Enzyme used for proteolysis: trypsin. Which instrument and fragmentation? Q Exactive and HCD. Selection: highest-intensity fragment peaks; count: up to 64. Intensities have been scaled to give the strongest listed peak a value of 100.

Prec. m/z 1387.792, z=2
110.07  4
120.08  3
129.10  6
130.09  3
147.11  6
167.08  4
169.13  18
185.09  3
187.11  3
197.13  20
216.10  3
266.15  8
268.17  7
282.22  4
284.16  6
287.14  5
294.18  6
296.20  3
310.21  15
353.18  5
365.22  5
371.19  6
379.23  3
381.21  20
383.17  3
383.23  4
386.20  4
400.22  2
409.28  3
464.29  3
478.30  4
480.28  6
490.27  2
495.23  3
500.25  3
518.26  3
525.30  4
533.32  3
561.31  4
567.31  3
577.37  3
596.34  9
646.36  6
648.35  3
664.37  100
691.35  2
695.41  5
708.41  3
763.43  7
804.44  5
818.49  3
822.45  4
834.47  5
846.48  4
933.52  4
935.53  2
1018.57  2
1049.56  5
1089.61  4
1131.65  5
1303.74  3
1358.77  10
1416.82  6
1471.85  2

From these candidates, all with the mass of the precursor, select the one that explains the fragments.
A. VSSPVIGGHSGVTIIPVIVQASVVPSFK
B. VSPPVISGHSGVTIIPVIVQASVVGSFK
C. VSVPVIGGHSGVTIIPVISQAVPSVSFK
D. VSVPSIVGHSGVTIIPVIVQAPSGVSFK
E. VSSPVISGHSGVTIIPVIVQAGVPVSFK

Choose C, VSVPVIGGHSGVTIIPVISQAVPSVSFK. b and y ions that find a matching peak: 8 for A, 6 for B, 18 for C, 7 for D and 6 for E.

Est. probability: 0.98
Ion assignments:
147.11  y1
294.18  y2
381.21  y3
480.28  y4
567.31  y5
664.37  y6
763.43  y7
834.47  y8
1049.56  y10
1358.77  y13
1471.85  y14
187.11  b2
383.23  b4
846.48  b9
933.52  b10
1089.61  b12
1303.74  b14
1416.82  b15
129.10  y1-18
130.09  y1-17
646.36  y6-18
268.17  b3-18
365.22  b4-18
464.29  b5-18
577.37  b6-18
818.49  a9
167.08  int(PS-18)
169.13  int(VP-28)
185.09  int(PS)
197.13  int(VP)
216.10  int(SQ)
266.15  int(SVP-18)
284.16  int(SVP)
287.14  int(SQA)
296.20  int(VPV)
310.21  int(PVI)
371.19  int(PSVS)
386.20  int(SQAV)
400.22  int(ISQA)
409.28  int(VPVI)
518.26  int(PSVSF)
525.30  int(PVISQ)
561.31  int(PVIGGH)
596.34  int(PVISQA)
110.07  imm(H)
120.08  imm(F)